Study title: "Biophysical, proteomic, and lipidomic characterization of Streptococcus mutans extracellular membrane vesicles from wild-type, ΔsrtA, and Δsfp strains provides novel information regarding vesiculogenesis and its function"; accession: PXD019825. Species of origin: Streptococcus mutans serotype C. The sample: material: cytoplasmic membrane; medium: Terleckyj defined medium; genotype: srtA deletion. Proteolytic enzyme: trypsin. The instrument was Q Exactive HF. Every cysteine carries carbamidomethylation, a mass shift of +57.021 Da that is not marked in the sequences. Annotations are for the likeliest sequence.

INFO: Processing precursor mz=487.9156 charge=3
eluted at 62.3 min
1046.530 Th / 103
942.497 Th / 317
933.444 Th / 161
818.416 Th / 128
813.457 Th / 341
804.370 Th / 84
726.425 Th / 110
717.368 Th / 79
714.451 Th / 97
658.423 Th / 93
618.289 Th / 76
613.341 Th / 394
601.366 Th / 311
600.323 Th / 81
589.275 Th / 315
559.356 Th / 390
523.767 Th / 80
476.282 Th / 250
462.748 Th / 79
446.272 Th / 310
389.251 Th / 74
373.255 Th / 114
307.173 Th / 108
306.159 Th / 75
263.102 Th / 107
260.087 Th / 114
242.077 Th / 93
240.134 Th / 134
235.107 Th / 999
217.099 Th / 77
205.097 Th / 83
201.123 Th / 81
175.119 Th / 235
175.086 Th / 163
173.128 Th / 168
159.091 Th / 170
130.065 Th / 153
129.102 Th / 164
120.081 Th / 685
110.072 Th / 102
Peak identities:
m/z 175.12: y1 +R
m/z 389.25: y3 +IT
m/z 476.28: y4 +S
m/z 613.34: y5 +H
m/z 307.17: y5++
m/z 726.43: y6 +I
m/z 813.46: y7 +S
m/z 942.50: y8 +E
m/z 600.32: y11++ +GSI
m/z 263.10: b2 +DF
m/z 462.75: y8-H2O++
m/z 235.11: a2
m/z 173.13: internal SI-CO
m/z 201.12: internal SI
m/z 205.10: internal FG
m/z 110.07: immonium H
m/z 120.08: immonium F
Possible identities:
* DFGSIESIHSITR 0.99
PTMs: none
Cleavages seen: 8 of 12
Stretches of unproven order: D1-F2, G3-I5, I11-T12
Probable co-eluting peptide: VGFLLDTKGPEMR, 3+, precursor 488.26. Ions: y2 306.16, y5 589.28, y6 717.37, y7 818.42, y8 933.44, y9 1046.53